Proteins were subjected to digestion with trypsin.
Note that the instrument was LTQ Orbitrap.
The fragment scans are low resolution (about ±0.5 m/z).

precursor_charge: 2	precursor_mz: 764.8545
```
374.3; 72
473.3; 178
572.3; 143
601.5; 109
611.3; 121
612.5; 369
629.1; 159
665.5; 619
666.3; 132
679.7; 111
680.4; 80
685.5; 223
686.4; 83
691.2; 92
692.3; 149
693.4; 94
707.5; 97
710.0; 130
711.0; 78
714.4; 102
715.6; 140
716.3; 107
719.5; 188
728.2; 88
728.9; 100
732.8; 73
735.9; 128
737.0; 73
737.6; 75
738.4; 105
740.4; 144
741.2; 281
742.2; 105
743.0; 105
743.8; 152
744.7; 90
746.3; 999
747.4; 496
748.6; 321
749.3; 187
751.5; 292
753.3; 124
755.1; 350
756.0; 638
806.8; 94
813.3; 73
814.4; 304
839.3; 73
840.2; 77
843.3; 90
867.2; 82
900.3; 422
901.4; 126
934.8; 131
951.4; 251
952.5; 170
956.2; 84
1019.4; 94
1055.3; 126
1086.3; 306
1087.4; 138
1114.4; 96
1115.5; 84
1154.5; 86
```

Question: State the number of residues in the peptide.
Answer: Residues: 13.

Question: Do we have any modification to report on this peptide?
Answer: Yes, this peptide has a heavy SILAC label on K13.

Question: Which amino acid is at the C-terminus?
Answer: K = lysine.

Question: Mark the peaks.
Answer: 813.3: y7; 900.3: y8; 1086.3: y9; 612.5: y10++; 629.1: b5; 716.3: b6; 901.4: y8 13C; 1087.4: y9 13C

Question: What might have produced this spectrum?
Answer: GTFHWSGNEQMTK[Label:13C(6)]
How sure: 0.99

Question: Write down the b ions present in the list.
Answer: b5 and b6.

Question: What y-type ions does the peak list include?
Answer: y7, y8, y9 and y10.

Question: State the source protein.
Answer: Methionine adenosyltransferase 2 subunit beta (Mat2b, Q99LB6), residues 246 to 258.